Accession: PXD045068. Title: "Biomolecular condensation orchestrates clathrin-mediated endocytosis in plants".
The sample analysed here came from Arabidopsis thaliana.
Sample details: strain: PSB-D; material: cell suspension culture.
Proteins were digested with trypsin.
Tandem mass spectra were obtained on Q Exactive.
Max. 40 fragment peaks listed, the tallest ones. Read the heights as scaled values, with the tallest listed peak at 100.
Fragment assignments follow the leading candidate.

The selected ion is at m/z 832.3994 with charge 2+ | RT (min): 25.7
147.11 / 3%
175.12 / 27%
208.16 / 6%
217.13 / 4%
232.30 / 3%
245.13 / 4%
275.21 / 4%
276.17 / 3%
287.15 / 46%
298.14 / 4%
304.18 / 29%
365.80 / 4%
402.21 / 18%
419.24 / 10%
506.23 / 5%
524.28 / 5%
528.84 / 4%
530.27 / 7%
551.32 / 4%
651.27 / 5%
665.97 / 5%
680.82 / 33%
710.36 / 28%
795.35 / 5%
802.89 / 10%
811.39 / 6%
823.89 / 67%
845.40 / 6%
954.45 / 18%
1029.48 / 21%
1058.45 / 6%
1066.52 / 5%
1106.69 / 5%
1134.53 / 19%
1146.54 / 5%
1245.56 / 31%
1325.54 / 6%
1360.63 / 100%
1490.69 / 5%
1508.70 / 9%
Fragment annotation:
y1	175.12
PF-CO internal	217.13
PF internal	245.13
b2-NH3	287.15
PEA internal	298.14
b2	304.18
y3-NH3	402.21
y3	419.24
b9^2+	506.23
b4	530.27
PEASHE internal	651.27
y12^2+	680.82
y6	710.36
p-NH3^2+	823.89
b8	954.45
y10	1134.53
b11	1245.56
y12	1360.63
Leading candidate: FRPEASHEGYAPFR - 90%
Mods: none | Mass error: -3.6 ppm | Matched intensity: 78% | Backbone bonds with an ion: 6 of 13 | Order not fixed by the main ion series: F1-R2, P3-E4, A5-E8, Y10-A11, P12-F13